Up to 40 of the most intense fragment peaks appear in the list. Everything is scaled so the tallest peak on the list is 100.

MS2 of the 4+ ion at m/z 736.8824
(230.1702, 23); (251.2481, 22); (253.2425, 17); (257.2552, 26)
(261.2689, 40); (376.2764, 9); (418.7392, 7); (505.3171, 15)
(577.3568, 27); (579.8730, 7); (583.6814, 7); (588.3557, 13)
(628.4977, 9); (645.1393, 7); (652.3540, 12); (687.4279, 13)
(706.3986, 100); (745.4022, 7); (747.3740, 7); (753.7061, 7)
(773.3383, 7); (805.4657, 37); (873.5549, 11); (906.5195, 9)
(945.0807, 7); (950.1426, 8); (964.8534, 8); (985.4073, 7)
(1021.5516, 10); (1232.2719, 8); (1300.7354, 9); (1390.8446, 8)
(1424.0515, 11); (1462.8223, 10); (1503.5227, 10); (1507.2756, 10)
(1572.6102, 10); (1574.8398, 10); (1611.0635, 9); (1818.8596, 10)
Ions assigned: {"376.2764": "y1", "505.3171": "y2", "652.3540": "y3", "577.3568": "b3", "706.3986": "b4", "805.4657": "b5", "906.5195": "b6", "1021.5516": "b7", "588.3557": "y3-CH4SO", "687.4279": "y4-CH4SO", "230.1702": "intact tag"}
Possible peptides:
  [TMT6plex]-YLAEVTDEDGAEGK[TMT6plex]QEVM[Oxidation]EK[TMT6plex] 90%
Explained intensity: 46%
Bond coverage: 8 of 19
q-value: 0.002
Taxon: Mytilus galloprovincialis
Observed mass: 2943.500 Da
Stretches of unproven order: Y1-A3, E8-V17

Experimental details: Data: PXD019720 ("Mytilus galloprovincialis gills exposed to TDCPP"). The biological source of the sample is Mytilus galloprovincialis. Digest: trypsin. Source instrument: LTQ Orbitrap Elite.